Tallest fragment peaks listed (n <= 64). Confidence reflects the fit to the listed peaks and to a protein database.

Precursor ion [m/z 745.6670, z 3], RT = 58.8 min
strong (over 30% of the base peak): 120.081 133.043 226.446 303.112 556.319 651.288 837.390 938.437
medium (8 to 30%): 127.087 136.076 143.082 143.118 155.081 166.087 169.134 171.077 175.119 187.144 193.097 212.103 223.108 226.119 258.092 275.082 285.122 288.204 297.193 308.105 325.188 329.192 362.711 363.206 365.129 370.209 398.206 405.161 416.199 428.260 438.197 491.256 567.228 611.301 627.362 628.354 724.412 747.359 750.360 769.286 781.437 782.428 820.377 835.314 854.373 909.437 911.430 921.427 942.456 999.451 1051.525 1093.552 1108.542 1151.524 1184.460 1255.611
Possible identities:
  AAC[Carbamidomethyl]LPC[Carbamidomethyl]FC[Carbamidomethyl]FGITSVC[Carbamidomethyl]QSTR (99%)
Calculated mass: 2233.9741 Da; Error: +2.3 ppm; Share of listed intensity explained: 46%; Cleavages seen: 12 of 18; From protein: Basement membrane-specific heparan sulfate proteoglycan core protein (HSPG2, P98160); Position in protein: 516-534; Species: Homo sapiens; Specificity: one end was not made by the enzyme; Residues whose order the peaks leave open: P5-C8, Q16-T18
Fragment annotation:
- 120.081: imm(F)
- 133.043: imm(C(cam))
- 143.082: b2
- 175.119: y1
- 303.112: b3
- 365.129: C[Carbamidomethyl]FG internal
- 405.161: PC[Carbamidomethyl]F internal
- 416.199: b4
- 491.256: y4
- 651.288: y5
- 750.360: y6
- 769.286: PC[Carbamidomethyl]FC[Carbamidomethyl]FG internal
- 837.390: y7
- 938.437: y8
- 1051.525: y9
- 1108.542: y10
- 1184.460: b10
- 1255.611: y11

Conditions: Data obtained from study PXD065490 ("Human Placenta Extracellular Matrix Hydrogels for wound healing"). Sample: Homo sapiens. Protein digestion was performed with trypsin. Spectra were acquired on Orbitrap Exploris 480.